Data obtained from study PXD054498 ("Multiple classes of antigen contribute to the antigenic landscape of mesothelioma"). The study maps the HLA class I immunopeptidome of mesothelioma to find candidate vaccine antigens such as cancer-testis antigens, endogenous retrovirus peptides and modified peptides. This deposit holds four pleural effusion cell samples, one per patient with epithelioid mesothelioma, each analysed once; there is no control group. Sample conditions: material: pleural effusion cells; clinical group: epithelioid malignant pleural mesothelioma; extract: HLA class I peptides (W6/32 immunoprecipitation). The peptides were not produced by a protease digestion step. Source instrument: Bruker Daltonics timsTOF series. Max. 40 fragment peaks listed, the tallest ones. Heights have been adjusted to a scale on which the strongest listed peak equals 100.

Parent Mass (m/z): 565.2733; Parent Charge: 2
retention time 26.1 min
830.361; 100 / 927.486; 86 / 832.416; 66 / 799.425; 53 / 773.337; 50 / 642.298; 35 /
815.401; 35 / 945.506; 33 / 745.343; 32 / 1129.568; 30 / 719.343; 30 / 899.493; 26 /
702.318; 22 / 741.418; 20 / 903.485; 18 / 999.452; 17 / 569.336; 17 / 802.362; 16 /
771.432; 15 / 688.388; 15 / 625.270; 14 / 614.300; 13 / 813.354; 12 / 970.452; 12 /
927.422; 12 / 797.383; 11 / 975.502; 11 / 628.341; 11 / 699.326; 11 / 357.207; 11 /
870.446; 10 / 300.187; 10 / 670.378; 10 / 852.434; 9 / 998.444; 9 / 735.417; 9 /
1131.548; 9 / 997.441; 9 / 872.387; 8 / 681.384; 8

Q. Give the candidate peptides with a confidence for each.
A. ERMGPAMGPAL (0.99)

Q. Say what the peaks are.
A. 300.187 y3 +PAL | 357.207 y4 +G | 642.298 b6 | 773.337 b7 +M | 830.361 b8 +G | 927.422 b9 +P | 998.444 b10 +A | 625.270 b6-NH3 | 614.300 a6 | 745.343 a7 | 802.362 a8 | 970.452 a10

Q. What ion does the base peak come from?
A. m/z 830.361 is assigned as b8, that is, the first 8 residues (ERMGPAMG), charge 1+.

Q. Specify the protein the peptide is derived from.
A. Heterogeneous nuclear ribonucleoprotein M (HNRNPM, P52272), residues 590 to 600.

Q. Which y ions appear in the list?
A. y3 and y4.